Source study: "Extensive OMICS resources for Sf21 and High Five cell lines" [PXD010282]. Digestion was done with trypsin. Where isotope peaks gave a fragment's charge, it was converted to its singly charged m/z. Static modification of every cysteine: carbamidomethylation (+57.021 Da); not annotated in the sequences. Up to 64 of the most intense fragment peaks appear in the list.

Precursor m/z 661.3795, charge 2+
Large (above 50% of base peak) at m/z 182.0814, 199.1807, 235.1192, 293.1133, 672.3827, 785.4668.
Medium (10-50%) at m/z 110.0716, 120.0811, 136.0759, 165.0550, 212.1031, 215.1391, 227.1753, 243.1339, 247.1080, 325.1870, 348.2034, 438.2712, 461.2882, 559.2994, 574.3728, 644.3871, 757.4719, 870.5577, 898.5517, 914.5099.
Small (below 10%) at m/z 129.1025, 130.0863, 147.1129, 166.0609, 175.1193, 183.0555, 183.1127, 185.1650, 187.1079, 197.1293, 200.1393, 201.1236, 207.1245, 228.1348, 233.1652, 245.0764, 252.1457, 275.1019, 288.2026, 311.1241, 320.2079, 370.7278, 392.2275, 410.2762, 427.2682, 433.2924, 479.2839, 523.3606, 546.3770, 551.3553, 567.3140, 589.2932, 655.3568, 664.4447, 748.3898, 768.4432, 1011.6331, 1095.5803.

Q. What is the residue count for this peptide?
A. Its length is 11 residues.

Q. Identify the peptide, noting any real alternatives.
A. {"LIPHLPNIIEY": "confident, 99%"}

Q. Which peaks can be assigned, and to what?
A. 182.0814 -> y1, 311.1241 -> y2, 748.3898 -> y6, 1095.5803 -> y9, 227.1753 -> b2, 461.2882 -> b4, 574.3728 -> b5, 785.4668 -> b7, 898.5517 -> b8, 1011.6331 -> b9, 293.1133 -> y2-H2O, 768.4432 -> b7-NH3, 199.1807 -> a2, 433.2924 -> a4, 546.3770 -> a5, 757.4719 -> a7, 870.5577 -> a8, 200.1393 -> int NI-CO, 207.1245 -> int PH-CO, 212.1031 -> int PN, 215.1391 -> int IE-CO, 228.1348 -> int NI, 235.1192 -> int PH, 243.1339 -> int IE, 325.1870 -> int LPN, 348.2034 -> int IPH, 438.2712 -> int LPNI, 559.2994 -> int PHLPN, 567.3140 -> int PNIIE, 672.3827 -> int PHLPNI, 110.0716 -> H immonium, 136.0759 -> Y immonium